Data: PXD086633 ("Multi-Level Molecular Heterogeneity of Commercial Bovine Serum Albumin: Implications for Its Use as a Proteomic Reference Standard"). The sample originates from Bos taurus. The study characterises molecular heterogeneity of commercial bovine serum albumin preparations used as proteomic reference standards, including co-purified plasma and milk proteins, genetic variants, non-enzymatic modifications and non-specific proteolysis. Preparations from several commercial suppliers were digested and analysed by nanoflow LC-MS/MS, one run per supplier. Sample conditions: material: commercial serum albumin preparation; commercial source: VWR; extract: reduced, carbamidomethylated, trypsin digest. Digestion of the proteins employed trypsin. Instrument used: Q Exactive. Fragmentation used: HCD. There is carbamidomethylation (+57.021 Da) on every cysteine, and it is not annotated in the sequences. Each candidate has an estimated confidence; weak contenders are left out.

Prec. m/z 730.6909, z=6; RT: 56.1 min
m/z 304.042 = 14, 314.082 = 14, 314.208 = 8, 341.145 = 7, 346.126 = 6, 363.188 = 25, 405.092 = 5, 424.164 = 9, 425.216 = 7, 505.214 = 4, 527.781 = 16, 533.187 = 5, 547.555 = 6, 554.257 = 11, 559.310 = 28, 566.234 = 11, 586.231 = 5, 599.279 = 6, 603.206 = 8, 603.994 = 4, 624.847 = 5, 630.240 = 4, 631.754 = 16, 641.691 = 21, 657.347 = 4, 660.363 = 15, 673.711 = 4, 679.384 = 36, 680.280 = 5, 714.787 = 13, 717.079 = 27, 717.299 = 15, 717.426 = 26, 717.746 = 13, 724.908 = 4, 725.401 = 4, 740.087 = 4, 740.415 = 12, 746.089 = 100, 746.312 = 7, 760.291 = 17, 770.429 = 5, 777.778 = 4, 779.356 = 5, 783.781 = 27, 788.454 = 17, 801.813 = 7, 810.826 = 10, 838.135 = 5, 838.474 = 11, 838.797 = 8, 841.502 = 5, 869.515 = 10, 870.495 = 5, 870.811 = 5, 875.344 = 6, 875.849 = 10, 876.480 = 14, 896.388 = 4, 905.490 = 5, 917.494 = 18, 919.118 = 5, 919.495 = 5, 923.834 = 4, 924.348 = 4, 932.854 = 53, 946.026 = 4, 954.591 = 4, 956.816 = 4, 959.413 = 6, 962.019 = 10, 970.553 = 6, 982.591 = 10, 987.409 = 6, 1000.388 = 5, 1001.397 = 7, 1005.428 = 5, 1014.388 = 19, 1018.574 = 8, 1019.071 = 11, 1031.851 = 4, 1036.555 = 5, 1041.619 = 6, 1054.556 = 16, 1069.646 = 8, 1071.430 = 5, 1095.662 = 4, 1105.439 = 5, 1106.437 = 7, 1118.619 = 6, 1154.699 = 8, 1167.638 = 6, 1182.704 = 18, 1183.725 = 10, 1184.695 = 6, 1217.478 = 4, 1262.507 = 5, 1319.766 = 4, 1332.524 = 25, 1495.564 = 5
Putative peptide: CCTKPESERM[+15.9949]PCAEDYLSLILNRLCVLHEKTPVSEK
Confidence: 0.90
Monoisotopic mass: 4378.0888 Da | Error: +3.0 ppm | Share of listed intensity explained: 44% | Cleavages seen: 16 of 35 | Protein: Albumin (ALB, B0JYQ0) | Protein positions: 460-495 | Species: Bos taurus | Measured neutral mass: 4378.102 Da
Fragment matches:
y3+: 363.188
y5+: 559.310
y6+: 660.363
y7+: 788.454
y8+: 917.494
y9+: 1054.556
y9++: 527.781
y10+: 1167.638
y15++: 905.490
y15+++: 603.994
y16+++: 641.691
y17++: 1018.574
y17+++: 679.384
y18+++: 717.079
y19+++: 746.089
y20+++: 783.781
y21+++: 838.135
y22+++: 876.480
y23+++: 919.495
y11-H2O++: 624.847
b4-NH3+: 533.187
b5-NH3+: 630.240
b9-NH3++: 566.234
int. LSL: 314.208
int. ESE: 346.126
int. PESER: 599.279
int. PESERM[+15.9949]: 746.312
y21+++ isotope: 838.474
y17++ isotope: 1019.071